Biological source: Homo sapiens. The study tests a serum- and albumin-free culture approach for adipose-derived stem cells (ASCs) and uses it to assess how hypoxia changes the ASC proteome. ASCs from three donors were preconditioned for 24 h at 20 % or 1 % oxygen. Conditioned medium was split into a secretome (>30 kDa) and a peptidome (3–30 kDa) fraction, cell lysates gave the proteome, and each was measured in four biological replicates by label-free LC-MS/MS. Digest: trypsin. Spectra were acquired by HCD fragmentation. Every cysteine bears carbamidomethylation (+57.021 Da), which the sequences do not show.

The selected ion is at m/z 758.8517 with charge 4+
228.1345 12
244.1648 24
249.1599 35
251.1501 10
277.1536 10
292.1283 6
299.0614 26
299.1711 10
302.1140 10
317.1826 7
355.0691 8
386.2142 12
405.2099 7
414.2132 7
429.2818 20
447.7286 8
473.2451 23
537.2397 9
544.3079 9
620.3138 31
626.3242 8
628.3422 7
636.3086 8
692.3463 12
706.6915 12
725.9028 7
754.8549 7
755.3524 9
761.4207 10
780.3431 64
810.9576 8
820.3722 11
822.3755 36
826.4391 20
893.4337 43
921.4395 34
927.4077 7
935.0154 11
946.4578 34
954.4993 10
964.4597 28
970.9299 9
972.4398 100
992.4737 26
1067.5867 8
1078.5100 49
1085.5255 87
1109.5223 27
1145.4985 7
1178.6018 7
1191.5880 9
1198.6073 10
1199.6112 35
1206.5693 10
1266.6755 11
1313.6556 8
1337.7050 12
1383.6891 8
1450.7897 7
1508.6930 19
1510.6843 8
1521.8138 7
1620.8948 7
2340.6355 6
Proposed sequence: DGIHNVEGVAVDWMGDNLYWTDDGPKK at M+1
Conf.: fairly high
Mods: none
Calculated monoisotopic mass: 3030.3818 Da
Explained intensity: 24%
Cleavages seen: 13 of 26
Protein match: Prolow-density lipoprotein receptor-related protein 1 (LRP1, Q07954)
Taxon: Homo sapiens
Neutral mass: 3031.378 Da (M+1 peak)
Stretches of unproven order: D1-N5, E7-G8, G15-L18, W20-D22, G24-K27
Peaks accounted for: 228.1345 = int GVA | 429.2818 = y4 | 537.2397 = b5 | 544.3079 = y5 | 636.3086 = b6 | 754.8549 = y13²⁺ | 755.3524 = y13²⁺ M+1 | 820.3722 = y14²⁺ | 822.3755 = b8 | 921.4395 = b9 | 946.4578 = y8 | 970.9299 = y16²⁺ | 992.4737 = b10 | 1109.5223 = y9 | 1206.5693 = b12 | 1508.6930 = y13